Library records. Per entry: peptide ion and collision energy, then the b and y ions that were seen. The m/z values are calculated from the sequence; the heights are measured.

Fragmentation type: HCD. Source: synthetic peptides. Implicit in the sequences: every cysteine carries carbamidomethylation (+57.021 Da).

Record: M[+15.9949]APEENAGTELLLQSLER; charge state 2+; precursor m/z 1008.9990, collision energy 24
175.119	3 "y1"
219.080	8 "b2"
304.162	4 "y2"
316.133	2 "b3"
417.246	3 "y3"
445.175	4 "b4"
504.278	14 "y4"
574.218	6 "b5"
632.336	16 "y5"
688.261	4 "b6"
745.420	17 "y6"
759.298	8 "b7"
858.504	13 "y7"
899.963	100 "y16++"
917.367	1 "b9"
935.481	3 "y17++"
971.588	10 "y8"
1046.410	2 "b10"
1100.631	8 "y9"
1159.494	3 "b11"
1201.679	5 "y10"
1258.700	24 "y11"
1272.578	4 "b12"
1329.737	13 "y12"
1385.662	3 "b13"
1443.780	11 "y13"
1513.720	2 "b14"
1572.823	7 "y14"
1600.752	1 "b15"
1701.865	2 "y15"
1713.836	1 "b16"
1798.918	8 "y16"

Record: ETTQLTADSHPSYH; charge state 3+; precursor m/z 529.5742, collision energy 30
156.077	35 "y1"
231.098	10 "b2"
319.140	5 "y2"
320.646	5 "y5++"
364.162	25 "y6++"
406.172	13 "y3"
421.675	15 "y7++"
457.194	32 "y8++"
460.204	2 "b4"
503.225	66 "y4"
507.717	100 "y9++"
564.259	60 "y10++"
628.289	8 "y11++"
640.284	6 "y5"
678.813	12 "y12++"
727.316	9 "y6"
842.343	15 "y7"
913.380	13 "y8"
1014.428	13 "y9"
1127.512	6 "y10"

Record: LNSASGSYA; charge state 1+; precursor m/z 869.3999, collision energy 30
228.134	98 "b2"
253.118	73 "y2"
315.166	100 "b3"
386.203	36 "b4"
473.235	33 "b5"
484.204	88 "y5"
555.241	50 "y6"
617.289	40 "b7"

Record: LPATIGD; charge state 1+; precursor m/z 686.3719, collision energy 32
191.066	2 "y2"
211.144	33 "b2"
282.181	27 "b3"
304.150	7 "y3"
383.229	100 "b4"
405.198	8 "y4"
476.235	3 "y5"
496.313	21 "b5"
553.334	8 "b6"
573.288	42 "y6"

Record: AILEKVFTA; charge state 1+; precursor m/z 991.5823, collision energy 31
185.128	24 "b2"
298.213	32 "b3"
427.255	50 "b4"
555.350	16 "b5"
565.334	22 "y5"
654.419	100 "b6"
694.377	9 "y6"
801.487	38 "b7"
902.535	13 "b8"